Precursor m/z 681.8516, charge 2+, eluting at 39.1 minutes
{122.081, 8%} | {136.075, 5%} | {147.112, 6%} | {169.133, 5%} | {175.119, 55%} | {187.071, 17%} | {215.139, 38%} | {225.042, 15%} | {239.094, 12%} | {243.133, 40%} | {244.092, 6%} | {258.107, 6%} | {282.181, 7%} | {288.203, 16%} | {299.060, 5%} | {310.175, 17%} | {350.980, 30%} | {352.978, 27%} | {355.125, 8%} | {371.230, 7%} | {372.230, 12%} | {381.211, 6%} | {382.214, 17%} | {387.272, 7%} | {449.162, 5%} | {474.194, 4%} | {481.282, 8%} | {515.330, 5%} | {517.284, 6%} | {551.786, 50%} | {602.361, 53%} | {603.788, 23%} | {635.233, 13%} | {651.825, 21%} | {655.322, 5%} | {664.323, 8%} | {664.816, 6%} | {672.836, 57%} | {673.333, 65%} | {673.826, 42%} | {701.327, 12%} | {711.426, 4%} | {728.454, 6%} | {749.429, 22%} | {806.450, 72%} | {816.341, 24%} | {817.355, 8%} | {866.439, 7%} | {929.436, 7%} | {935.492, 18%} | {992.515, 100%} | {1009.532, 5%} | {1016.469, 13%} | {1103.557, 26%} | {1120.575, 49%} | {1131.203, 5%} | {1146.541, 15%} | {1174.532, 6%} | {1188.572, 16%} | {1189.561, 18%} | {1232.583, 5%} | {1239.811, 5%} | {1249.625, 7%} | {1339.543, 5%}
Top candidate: IEQGEGFSQVLR (confidence 0.99)
Theoretical neutral mass: 1361.6939 Da
Error: -3.9 ppm
Intensity explained: 47%
Taxon: Homo sapiens
Neutral mass: 1361.689 Da
Order not fixed by the main ion series: none
Fragment assignments:
- 175.119: y1
- 187.071: internal GE
- 215.139: a2
- 243.133: b2
- 244.092: internal GEG
- 258.107: internal EQ
- 288.203: y2
- 387.272: y3
- 515.330: y4
- 551.786: y10-H2O++
- 602.361: y5
- 749.429: y6
- 806.450: y7
- 935.492: y8
- 992.515: y9
- 1120.575: y10
- 1232.583: y11-NH3
- 1249.625: y11

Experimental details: Sample species: Homo sapiens. Tandem mass spectra were obtained by HCD.